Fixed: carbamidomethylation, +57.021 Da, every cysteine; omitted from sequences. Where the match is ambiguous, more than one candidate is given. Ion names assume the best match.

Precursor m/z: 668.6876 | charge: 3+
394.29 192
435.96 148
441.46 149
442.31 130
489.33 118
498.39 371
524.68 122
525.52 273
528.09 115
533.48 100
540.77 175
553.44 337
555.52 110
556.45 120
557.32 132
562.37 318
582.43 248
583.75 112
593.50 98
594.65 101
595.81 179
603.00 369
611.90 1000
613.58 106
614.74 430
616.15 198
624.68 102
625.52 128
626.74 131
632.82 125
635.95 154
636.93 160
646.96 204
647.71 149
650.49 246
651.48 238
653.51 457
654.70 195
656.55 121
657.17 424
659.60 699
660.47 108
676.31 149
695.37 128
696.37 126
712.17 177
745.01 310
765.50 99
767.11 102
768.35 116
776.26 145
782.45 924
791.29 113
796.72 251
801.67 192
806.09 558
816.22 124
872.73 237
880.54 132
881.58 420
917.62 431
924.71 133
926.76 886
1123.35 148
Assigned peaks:
611.90 → b11 2+
782.45 → y6
926.76 → b16 2+
806.09 → b14 2+
653.51 → y5
917.62 → b16-H2O 2+
881.58 → y7
498.39 → b9 2+
603.00 → b11-H2O 2+
553.44 → b10-H2O 2+
562.37 → b10 2+
525.52 → y4
582.43 → b5
654.70 → y5 iso1
394.29 → y3
712.17 → y12 2+
776.26 → y13 2+
924.71 → b8
695.37 → b6
765.50 → y6-NH3
Proposed peptide: EPVQQLTQAQVEQMQLK(+6.02) (confident, 99%)
Modifications: a heavy SILAC label on K17; Precursor mass error: -2.2 ppm; Matched intensity: 50%; Backbone bonds with an ion: 11 of 16; Taxon: Mus musculus; Order not shown by the fragments: E1-Q4, T7-Q8, Q15-L16

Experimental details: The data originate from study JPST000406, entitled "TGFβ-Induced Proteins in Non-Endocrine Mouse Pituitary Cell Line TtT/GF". The sample was obtained from Mus musculus. Experimental condition: strain: TtT/GF; material: cultured cells; silac mix: vehicle (light) and TGFβ (heavy); fraction: fraction 3. Proteolytic enzyme: trypsin. Mass spectrometer used: LTQ Orbitrap. Expect fragment mass errors of up to 0.5 m/z.